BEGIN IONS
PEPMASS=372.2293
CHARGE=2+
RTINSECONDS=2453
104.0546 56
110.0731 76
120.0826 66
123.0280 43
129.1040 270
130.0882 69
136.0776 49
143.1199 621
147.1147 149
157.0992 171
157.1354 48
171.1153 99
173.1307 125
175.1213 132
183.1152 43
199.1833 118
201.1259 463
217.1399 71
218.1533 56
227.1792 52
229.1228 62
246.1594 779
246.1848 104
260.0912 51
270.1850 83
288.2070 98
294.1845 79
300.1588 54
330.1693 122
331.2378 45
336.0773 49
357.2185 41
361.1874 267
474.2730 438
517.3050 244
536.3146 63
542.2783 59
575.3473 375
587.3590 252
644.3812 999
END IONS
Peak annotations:
a2	129.1040
internal-GL-CO	143.1199
b2	157.0992
internal-GL	171.1153
y1	175.1213
internal-LL-CO	199.1833
internal-LD-CO	201.1259
internal-LL	227.1792
internal-LD	229.1228
y2	246.1594
b3	270.1850
y5(2+)	294.1845
internal-LDA	300.1588
y3	361.1874
y4	474.2730
y5	587.3590
y6	644.3812
First choice: VGLLDAR
Certainty: 99%
Mods: none; Molecular formula: C32H58N10O10; Monoisotopic mass: 742.4337 Da; Explained intensity: 70%; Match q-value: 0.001; Species: Carnobacterium maltaromaticum; Measured neutral mass: 742.444 Da

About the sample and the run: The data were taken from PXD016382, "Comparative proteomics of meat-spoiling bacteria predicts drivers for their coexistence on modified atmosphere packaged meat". Digestion of the proteins employed trypsin. The instrument was Q Exactive HF-X, and the fragmentation method was HCD.